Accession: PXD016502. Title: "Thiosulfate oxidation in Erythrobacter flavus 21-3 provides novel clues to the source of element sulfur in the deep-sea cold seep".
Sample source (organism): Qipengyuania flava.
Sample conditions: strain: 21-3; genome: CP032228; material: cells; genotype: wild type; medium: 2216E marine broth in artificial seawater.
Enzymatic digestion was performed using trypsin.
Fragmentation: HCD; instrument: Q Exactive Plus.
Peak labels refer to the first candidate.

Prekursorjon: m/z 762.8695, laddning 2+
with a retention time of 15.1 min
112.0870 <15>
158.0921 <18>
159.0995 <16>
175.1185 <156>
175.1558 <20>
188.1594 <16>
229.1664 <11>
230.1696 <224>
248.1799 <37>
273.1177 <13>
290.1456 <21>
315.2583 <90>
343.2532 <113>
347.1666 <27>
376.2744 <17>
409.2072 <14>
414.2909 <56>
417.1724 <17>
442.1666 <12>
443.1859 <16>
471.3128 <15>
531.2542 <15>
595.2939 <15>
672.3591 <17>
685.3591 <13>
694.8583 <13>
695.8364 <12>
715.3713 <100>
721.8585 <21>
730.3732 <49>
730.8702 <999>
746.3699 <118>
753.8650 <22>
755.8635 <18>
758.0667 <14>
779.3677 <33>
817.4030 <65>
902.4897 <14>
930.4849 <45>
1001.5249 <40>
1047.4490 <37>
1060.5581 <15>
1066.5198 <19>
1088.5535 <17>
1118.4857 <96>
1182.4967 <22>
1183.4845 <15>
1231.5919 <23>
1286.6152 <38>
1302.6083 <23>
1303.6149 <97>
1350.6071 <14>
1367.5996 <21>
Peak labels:
- immonium R-NH3, 112.0870
- y1-NH3+, 158.0921
- y1+, 175.1185
- intact tag, 230.1696
- y2-NH3+, 273.1177
- y2+, 290.1456
- a1+, 315.2583
- b1+, 343.2532
- b2+, 414.2909
- b3+, 471.3128
- y5-CH4SO+, 531.2542
- y7-CH4SO+, 715.3713
- parent-CH4SO++, 730.8702
- b5+, 746.3699
- parent-H2O++, 753.8650
- y7+, 779.3677
- b6+, 817.4030
- a7+, 902.4897
- b7+, 930.4849
- b8+, 1001.5249
- y10-CH4SO+, 1047.4490
- a9+, 1060.5581
- b9+, 1088.5535
- y11-CH4SO+, 1118.4857
- y11+, 1182.4967
- b11-CH4SO+, 1286.6152
- b11+, 1350.6071
Peptide matches:
- (tmt)-IAGC(cam)DALASM(ox)DR (99%)
Modified residues: a TMT 6/10/11-plex tag on the N-terminus, carbamidomethylation on C4 and oxidation on M10; Molecular formula: C58[13C]4H106N17[15N]O22S2; Monoisotopic mass: 1523.7275 Da; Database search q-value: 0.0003; Measured neutral mass: 1523.724 Da